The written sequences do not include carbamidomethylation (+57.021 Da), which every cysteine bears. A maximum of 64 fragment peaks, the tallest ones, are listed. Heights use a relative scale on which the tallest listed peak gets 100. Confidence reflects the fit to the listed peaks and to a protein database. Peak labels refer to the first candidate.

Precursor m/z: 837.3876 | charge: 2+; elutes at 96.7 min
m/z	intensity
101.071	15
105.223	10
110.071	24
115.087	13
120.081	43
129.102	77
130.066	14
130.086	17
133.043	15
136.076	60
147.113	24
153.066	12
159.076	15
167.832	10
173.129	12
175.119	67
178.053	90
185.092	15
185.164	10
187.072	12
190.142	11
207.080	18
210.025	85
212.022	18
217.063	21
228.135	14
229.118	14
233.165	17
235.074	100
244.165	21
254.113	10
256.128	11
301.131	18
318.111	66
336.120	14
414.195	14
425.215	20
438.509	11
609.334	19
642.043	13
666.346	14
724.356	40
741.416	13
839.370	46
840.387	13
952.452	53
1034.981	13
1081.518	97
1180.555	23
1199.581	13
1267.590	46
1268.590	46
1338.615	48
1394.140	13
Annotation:
* 235.074 = b2
* 1081.518 = y9
* 175.119 = y1
* 318.111 = b3-18
* 136.076 = imm(Y)
* 724.356 = y6
* 217.063 = b2-18
* 425.215 = y3
* 609.334 = y5
* 207.080 = a2
* 336.120 = b3
Ranking: {"M[Oxidation]STASVEIDDALYSR": "99%"}
PTMs: oxidation on M1
Formula: C69H112N18O28S
Mass error: -0.5 ppm
Explained intensity: 34%
Bonds covered: 7 of 14
Source protein: Ubiquitin-like modifier-activating enzyme 6 (UBA6, A0AVT1)
Residues whose order the peaks leave open: M1-S2, A4-V6, E7-D9, A11-L12, Y13-S14

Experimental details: Sample species: Homo sapiens. Recorded for this sample: strain: primary erythroid progenitor (CFU-E) cells; material: whole cell lysate; clinical group: healthy donor; treatment: unstimulated, growth factor deprived; method: label-free LC-MS/MS, Q Exactive. Ion dissociation was performed by HCD.